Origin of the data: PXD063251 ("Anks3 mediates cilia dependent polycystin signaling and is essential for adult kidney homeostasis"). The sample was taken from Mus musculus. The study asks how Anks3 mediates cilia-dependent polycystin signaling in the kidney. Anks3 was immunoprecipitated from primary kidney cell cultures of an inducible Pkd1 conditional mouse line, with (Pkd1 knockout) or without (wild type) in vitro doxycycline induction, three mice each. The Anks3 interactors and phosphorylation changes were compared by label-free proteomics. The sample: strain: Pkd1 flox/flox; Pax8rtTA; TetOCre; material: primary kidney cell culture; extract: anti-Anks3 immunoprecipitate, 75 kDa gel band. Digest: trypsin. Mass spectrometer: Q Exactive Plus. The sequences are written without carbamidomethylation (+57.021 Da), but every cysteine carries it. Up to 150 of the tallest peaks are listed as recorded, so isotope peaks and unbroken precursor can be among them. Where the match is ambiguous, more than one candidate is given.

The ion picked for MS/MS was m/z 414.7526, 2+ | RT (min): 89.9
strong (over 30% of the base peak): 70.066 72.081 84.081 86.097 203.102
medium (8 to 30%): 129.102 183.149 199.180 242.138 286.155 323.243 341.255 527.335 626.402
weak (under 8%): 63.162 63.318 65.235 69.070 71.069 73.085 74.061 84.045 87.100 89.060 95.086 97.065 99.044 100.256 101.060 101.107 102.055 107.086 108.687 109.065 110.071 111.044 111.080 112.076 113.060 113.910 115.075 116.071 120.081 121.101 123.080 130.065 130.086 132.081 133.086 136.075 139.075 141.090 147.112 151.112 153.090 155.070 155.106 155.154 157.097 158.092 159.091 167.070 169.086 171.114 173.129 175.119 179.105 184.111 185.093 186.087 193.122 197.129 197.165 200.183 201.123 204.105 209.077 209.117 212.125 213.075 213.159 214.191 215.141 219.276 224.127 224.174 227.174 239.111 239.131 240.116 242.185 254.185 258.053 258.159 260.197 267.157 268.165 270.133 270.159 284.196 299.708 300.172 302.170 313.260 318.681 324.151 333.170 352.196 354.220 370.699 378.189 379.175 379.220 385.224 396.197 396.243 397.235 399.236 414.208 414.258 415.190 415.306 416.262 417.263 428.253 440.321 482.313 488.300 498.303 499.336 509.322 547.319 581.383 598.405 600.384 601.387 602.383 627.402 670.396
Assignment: KLVWVPS
Estimated confidence: 0.70
Other candidates: none of these (confidence 0.30)
Neutral mass: 827.491 Da
Assignments: 70.066 [imm(P)], 71.069 [imm(P) iso1], 72.081 [imm(V)], 73.085 [imm(V) iso1], 84.081 [imm(K-NH3)], 86.097 [imm(L/I)], 87.100 [imm(L/I) iso1], 101.107 [a1+], 159.091 [imm(W)], 185.093 [y2-H2O+], 197.129 [internal VP], 203.102 [y2+], 204.105 [y2+ iso1], 213.159 [internal LV], 214.191 [a2+], 224.174 [b2-H2O+], 242.185 [b2+], 258.159 [internal VW-CO], 286.155 [internal VW], 302.170 [y3+], 313.260 [a3+], 323.243 [b3-H2O+], 341.255 [b3+], 385.224 [internal VWV], 399.236 [internal LVW], 499.336 [a4+], 509.322 [b4-H2O+], 527.335 [b4+], 598.405 [a5+], 626.402 [b5+], 627.402 [b5+ iso1]